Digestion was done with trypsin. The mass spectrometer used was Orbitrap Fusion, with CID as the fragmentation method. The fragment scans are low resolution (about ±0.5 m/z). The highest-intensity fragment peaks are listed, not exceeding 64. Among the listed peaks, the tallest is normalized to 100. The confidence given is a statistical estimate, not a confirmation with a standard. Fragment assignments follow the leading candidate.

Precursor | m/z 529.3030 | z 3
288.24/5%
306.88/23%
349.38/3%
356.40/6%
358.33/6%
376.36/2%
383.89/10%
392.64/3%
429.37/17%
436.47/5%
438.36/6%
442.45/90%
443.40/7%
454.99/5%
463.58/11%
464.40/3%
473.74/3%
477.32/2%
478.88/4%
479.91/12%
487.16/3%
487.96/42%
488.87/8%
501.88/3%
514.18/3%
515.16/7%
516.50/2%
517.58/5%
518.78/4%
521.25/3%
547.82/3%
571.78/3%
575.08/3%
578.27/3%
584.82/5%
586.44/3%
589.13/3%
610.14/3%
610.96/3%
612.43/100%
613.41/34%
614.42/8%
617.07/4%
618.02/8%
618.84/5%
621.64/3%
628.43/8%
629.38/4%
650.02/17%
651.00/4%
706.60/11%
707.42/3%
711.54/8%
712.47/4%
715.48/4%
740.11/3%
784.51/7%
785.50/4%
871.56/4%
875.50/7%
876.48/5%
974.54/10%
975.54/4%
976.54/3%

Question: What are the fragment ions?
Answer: 288.24 (y2 +IR), 612.43 (y5 +PNL), 306.88 (y5(2+)), 711.54 (y6 +V), 356.40 (y6(2+)), 871.56 (y7 +C(cam)), 479.91 (y8(2+) +S), 715.48 (b5), 875.50 (b6 +C(cam)), 974.54 (b7 +V), 487.96 (b7(2+)), 650.02 (b10(2+) +PNL), 706.60 (b11(2+) +I), 429.37 (b6-18(2+)), 628.43 (b4 or y11(2+)), 613.41 (y5+i), 712.47 (y6+i), 876.48 (b6+i), 975.54 (b7+i)

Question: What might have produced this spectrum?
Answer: (tmt)-TPSISC(cam)VPNLIR
Assignment confidence: 99%
Other candidates: none in contention

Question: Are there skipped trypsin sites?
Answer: Count: 0.

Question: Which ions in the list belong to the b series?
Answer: b5, b6, b7, b10 and b11.

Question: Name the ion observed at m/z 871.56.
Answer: Ion: y7. m/z: 871.56. Corresponds to the last 7 residues (CVPNLIR), charge 1+.

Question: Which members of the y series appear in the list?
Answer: y2, y5, y6, y7 and y8.